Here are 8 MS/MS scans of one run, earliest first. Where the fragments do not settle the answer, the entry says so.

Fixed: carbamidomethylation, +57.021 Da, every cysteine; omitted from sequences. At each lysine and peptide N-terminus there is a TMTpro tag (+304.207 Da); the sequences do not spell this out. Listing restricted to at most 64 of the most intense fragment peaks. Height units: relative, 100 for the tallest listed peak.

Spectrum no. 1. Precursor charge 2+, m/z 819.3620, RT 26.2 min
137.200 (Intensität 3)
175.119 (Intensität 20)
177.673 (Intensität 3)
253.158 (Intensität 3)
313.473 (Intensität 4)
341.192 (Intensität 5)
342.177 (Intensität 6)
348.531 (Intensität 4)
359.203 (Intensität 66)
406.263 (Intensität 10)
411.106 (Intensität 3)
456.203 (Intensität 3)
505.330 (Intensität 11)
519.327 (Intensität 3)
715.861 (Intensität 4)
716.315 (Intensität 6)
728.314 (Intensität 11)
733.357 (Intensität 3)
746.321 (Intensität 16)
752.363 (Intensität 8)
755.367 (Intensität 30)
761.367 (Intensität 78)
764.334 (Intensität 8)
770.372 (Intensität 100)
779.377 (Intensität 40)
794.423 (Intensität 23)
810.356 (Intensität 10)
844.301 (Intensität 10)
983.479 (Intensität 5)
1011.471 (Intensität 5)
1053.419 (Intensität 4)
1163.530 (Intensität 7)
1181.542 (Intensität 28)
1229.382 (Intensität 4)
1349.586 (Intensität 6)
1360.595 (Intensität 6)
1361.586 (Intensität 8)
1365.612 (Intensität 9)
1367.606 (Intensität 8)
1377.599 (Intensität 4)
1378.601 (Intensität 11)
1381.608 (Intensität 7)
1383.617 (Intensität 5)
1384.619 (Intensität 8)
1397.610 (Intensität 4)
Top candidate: TVSSDGCST[+79.9663]PSR
Certainty: 90%
Runners-up: TVSSDGCS[+79.9663]TPSR (10%)
These differ only in where the modification sits.
Residues the ladder does not order: S3-D5, G6-C7, S8-T9, P10-S11
Assignments for the first candidate:
ion	m/z
y1	175.12
y3-H2O	341.19
y3-NH3	342.18
y3	359.20
b1	406.26
b2	505.33
y7-H3PO4	746.32
parent-H3PO4++	770.37
b5	794.42
parent-H2O++	810.36
y7	844.30
a7	983.48
b7	1011.47
b9-H3PO4	1181.54

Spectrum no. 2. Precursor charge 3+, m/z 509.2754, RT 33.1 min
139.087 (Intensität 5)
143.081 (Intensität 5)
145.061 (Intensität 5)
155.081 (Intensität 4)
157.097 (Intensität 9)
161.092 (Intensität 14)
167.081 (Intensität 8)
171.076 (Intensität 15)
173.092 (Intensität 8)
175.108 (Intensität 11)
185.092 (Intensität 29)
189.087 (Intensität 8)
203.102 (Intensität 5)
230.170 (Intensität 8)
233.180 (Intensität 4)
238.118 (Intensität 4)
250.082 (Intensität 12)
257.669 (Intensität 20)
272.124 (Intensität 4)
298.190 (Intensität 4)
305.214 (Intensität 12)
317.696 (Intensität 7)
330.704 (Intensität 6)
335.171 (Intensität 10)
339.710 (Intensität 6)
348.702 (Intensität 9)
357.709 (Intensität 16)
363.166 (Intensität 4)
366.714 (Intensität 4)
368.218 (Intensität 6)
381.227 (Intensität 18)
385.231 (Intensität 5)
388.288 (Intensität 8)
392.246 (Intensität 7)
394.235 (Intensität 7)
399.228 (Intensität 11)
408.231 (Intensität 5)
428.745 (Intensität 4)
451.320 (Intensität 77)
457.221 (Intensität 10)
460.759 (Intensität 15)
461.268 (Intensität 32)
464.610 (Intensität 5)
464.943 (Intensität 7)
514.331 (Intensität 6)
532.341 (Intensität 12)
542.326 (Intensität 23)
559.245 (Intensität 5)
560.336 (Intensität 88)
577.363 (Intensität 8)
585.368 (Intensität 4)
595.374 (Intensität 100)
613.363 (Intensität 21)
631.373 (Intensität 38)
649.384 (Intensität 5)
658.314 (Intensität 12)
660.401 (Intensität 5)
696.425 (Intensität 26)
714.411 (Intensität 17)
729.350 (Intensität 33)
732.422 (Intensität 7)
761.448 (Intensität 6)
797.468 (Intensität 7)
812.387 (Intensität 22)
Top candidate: SS[+79.9663]VATTSGK
Certainty: 95%
Runners-up: none
Residues the ladder does not order: S7-G8
Assignments:
ion	m/z
internal SG	145.06
internal AT-H2O	155.08
internal TS-CO	161.09
internal TS-H2O	171.08
internal AT	173.09
internal TT-CO	175.11
internal TT-H2O	185.09
internal TS	189.09
internal TT	203.10
y3++	298.19
whole tag	305.21
y4-H2O++	339.71
b1	392.25
y1	451.32
b2-H3PO4	461.27
b2	559.25
b3-H3PO4	560.34
y3-H2O	577.36
y3	595.37
b4-H3PO4	631.37
b3	658.31
y4	696.43
b4	729.35
b5-H3PO4	732.42
y5	797.47
b5-H2O	812.39

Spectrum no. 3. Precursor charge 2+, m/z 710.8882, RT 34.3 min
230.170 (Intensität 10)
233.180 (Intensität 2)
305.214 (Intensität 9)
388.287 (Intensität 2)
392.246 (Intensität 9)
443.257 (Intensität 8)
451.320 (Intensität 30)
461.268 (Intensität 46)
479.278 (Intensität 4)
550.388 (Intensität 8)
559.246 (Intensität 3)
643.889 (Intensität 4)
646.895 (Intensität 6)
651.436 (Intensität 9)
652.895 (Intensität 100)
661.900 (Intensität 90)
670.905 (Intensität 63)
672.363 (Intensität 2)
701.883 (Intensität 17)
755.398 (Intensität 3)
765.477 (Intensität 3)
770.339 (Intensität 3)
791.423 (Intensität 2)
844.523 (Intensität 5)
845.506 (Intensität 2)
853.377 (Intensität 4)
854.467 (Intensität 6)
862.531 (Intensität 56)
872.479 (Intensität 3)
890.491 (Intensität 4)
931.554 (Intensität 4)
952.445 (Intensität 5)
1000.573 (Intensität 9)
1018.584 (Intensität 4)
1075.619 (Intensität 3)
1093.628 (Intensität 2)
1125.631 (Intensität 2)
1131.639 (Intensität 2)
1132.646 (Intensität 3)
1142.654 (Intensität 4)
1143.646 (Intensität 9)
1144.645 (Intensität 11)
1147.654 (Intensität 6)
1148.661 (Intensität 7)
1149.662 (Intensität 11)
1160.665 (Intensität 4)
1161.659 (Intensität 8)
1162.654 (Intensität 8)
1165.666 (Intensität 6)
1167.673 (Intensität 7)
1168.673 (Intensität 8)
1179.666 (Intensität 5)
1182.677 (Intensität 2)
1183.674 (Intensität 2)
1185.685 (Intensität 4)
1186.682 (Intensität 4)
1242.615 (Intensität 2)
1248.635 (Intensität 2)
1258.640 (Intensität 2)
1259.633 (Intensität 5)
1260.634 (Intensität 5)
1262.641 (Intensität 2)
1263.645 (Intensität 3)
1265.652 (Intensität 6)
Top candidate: SS[+79.9663]PNTVK
Certainty: 99%
Runners-up: none
Residues the ladder does not order: none
Assignments:
ion	m/z
whole tag	305.21
b1	392.25
y1	451.32
b2-H3PO4	461.27
y2	550.39
b2	559.25
y3	651.44
parent-H3PO4++	661.90
b4-H3PO4	672.36
parent-H2O++	701.88
y4	765.48
b4	770.34
y5-H2O	844.52
y5-NH3	845.51
b5-H2O	853.38
y5	862.53
b6-H3PO4	872.48
y6-H3PO4	931.55
b6-H2O	952.45

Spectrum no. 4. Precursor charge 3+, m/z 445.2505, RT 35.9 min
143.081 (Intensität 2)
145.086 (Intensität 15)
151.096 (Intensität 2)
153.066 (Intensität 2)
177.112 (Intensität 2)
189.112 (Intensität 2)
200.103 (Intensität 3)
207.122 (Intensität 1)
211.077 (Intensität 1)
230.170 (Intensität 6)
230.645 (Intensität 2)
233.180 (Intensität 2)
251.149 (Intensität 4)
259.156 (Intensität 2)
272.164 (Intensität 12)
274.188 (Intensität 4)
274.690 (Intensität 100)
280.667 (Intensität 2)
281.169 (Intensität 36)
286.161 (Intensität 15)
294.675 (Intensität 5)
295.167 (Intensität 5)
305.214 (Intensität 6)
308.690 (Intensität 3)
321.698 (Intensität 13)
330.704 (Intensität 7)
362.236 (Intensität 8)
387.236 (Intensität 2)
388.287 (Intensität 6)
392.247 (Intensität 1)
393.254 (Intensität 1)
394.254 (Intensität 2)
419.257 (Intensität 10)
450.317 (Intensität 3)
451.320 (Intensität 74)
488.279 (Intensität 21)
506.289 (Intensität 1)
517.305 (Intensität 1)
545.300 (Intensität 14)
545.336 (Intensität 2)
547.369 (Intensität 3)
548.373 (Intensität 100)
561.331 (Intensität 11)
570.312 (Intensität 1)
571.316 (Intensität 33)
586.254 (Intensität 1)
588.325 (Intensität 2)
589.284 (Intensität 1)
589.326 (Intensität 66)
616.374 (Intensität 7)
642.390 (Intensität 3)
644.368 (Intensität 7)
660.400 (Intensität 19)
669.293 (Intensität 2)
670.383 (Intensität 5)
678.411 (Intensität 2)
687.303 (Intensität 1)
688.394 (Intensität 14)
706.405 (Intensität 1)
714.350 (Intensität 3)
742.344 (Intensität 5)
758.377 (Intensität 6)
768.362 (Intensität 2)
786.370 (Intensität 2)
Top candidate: GGS[+79.9663]TVPK
Certainty: 95%
Runners-up: GGST[+79.9663]VPK (5%)
These differ only in where the modification sits.
Residues the ladder does not order: none
Assignments for the first candidate:
ion	m/z
y2++	274.69
whole tag	305.21
b1	362.24
b2	419.26
y1	451.32
b3-H3PO4	488.28
y2	548.37
b3	586.25
b4-H3PO4	589.33
b4-H2O	669.29
b4	687.30
b5-H3PO4	688.39
a5	758.38
b5-H2O	768.36
b5	786.37

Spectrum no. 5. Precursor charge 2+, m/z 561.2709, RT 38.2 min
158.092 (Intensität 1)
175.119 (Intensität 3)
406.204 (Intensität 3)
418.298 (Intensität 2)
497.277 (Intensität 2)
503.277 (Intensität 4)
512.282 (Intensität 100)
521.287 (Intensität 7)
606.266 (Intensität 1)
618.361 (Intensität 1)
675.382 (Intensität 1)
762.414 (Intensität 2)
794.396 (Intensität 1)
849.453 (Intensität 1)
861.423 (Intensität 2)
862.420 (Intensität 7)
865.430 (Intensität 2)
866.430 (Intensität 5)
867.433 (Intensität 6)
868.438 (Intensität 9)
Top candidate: LMS[+79.9663]GSSR
Certainty: 98%
Runners-up: none
Residues the ladder does not order: M2-S3, G4-S6
Assignments:
ion	m/z
y1-NH3	158.09
y1	175.12
y4	406.20
b1	418.30
parent-H3PO4++	512.28
y6-H3PO4	606.27
b3-H3PO4	618.36
b4-H3PO4	675.38
b5-H3PO4	762.41
b6-H3PO4	849.45

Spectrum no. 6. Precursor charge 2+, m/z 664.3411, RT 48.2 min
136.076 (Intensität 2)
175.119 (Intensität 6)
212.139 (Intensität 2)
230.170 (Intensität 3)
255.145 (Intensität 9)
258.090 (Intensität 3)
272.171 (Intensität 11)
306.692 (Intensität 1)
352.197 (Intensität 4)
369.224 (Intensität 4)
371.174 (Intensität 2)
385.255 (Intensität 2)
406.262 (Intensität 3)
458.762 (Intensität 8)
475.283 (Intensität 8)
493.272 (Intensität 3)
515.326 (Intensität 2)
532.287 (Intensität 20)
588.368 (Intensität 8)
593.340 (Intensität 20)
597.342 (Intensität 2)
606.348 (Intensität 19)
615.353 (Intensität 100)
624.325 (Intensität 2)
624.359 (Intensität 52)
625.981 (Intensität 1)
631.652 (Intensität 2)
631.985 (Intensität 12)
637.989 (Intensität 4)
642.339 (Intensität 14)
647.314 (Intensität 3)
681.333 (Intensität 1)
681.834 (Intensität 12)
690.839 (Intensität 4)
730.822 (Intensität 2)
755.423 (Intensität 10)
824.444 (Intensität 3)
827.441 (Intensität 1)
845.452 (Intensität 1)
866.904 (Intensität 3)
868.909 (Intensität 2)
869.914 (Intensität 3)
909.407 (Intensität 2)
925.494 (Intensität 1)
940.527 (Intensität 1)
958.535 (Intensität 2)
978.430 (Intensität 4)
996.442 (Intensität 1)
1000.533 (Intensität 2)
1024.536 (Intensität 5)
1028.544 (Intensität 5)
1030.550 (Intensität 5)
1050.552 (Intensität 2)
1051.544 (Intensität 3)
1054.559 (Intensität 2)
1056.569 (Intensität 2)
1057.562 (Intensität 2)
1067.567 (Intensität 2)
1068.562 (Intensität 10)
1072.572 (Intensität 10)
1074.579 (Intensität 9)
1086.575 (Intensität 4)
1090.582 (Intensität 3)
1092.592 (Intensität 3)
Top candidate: TS[+79.9663]LPCIPR
Certainty: 98%
Runners-up: none
Residues the ladder does not order: P4-C5
Assignments:
ion	m/z
y1	175.12
y2-NH3	255.15
y2	272.17
internal LPC	371.17
y3	385.26
b1	406.26
b2-H3PO4	475.28
b3-H3PO4	588.37
parent-H3PO4++	615.35
y5	642.34
y6	755.42
y7-H3PO4	824.44
b5-H3PO4	845.45
b6-H3PO4	958.54

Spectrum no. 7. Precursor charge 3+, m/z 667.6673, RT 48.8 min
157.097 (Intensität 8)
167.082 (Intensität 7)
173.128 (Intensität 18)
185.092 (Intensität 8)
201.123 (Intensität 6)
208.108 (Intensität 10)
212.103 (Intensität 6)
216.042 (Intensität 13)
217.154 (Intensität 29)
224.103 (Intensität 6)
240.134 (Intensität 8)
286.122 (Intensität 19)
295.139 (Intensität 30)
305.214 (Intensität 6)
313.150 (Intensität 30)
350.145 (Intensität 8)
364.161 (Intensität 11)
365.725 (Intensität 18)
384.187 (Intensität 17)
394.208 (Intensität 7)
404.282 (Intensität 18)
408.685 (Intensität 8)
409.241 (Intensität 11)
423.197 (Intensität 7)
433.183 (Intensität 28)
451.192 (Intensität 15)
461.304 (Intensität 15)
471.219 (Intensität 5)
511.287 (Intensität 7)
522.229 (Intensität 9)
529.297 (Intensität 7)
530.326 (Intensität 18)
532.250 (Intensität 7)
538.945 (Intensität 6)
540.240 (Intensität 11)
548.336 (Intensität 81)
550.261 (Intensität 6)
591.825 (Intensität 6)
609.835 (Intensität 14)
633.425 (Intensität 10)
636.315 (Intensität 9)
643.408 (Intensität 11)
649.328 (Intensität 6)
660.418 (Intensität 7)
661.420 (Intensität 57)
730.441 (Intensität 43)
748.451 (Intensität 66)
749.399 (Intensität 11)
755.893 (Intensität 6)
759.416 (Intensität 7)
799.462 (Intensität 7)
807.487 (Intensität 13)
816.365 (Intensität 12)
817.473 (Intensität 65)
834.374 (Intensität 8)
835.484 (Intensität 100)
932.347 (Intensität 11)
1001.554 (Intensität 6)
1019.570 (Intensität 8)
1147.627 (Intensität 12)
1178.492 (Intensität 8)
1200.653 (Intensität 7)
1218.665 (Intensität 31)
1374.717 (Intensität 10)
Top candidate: VGSLSSPSQASS[+79.9663]PGGTVV
Certainty: 90%
Runners-up: VGSLSSPSQAS[+79.9663]SPGGTVV (10%)
These differ only in where the modification sits.
Residues the ladder does not order: P7-S8, S11-S12, P13-T16
Assignments for the first candidate:
ion	m/z
internal SP-CO	157.10
internal SP-H2O	167.08
internal SL-CO	173.13
internal SP	185.09
internal SL	201.12
internal PGG	212.10
y2	217.15
internal PSQ-H2O	295.14
whole tag	305.21
internal PSQ	313.15
internal PSQA	384.19
b1	404.28
b2	461.30
internal PSQAS	471.22
y6-H2O	511.29
y6	529.30
b3-H2O	530.33
b3	548.34
a4	633.43
b4-H2O	643.41
b4	661.42
b5-H2O	730.44
b5	748.45
a6	807.49
b6-H2O	817.47
b6	835.48
b8-H2O	1001.55
b8	1019.57
b9	1147.63
b10-H2O	1200.65
b10	1218.67
b12-H3PO4	1374.72

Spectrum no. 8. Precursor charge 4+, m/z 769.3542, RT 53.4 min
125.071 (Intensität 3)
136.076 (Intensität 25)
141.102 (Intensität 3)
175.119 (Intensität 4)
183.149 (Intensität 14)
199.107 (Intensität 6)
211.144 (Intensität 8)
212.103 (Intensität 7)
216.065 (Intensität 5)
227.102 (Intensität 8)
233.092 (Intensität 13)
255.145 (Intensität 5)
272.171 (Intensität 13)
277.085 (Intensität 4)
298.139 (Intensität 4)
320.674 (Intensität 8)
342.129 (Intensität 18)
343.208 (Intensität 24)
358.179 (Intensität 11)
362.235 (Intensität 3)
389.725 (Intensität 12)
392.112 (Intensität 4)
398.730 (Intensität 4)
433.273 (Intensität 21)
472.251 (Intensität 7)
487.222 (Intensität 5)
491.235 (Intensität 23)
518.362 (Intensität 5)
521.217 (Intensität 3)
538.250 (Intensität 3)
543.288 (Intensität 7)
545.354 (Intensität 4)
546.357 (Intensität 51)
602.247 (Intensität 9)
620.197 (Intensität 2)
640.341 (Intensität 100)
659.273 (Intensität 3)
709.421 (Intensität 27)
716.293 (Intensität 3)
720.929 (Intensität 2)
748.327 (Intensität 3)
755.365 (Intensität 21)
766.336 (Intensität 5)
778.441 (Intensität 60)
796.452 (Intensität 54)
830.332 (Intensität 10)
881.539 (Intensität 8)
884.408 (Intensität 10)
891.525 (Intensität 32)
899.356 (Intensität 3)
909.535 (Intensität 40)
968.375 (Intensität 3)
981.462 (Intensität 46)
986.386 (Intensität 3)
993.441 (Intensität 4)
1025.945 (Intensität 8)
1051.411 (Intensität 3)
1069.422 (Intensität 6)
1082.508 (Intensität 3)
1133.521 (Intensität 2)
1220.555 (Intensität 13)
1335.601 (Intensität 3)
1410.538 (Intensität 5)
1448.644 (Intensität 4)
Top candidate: GAIYSIPIM[+15.9949]EDGGGGS[+79.9663]STPEDPAEAPR
Certainty: 50%
Runners-up: GAIYSIPIM[+15.9949]EDGGGGSS[+79.9663]TPEDPAEAPR (45%); GAIYSIPIM[+15.9949]EDGGGGSST[+79.9663]PEDPAEAPR (5%)
These differ only in where the modification sits.
Assignments for the first candidate:
ion	m/z
imm Y	136.08
y1	175.12
internal IP-CO	183.15
internal TP	199.11
internal IP	211.14
internal PE	227.10
y2-NH3	255.15
y2	272.17
internal M[+15.9949]E	277.09
internal PAE	298.14
y6++	320.67
internal PED	342.13
y3	343.21
internal PIM[+15.9949]	358.18
b1	362.24
internal M[+15.9949]ED	392.11
b2	433.27
y4	472.25
internal PIM[+15.9949]E	487.22
y9++	491.24
a3	518.36
y5	543.29
b3	546.36
internal PIM[+15.9949]ED	602.25
y6	640.34
internal PIM[+15.9949]EDG	659.27
b4	709.42
y7	755.37
b5-H2O	778.44
b5	796.45
a6	881.54
y8	884.41
b6-H2O	891.53
b6	909.54
y9	981.46
y10	1082.51

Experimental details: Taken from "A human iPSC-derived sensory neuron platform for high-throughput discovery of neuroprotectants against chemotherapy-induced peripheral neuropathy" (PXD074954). The sample was obtained from Homo sapiens. Recorded for this sample: run type: fraction series; extract: Fe-NTA phosphopeptide enrichment; fraction: 20. The sample was digested using trypsin. Spectra from Orbitrap Ascend, fragmentation method HCD.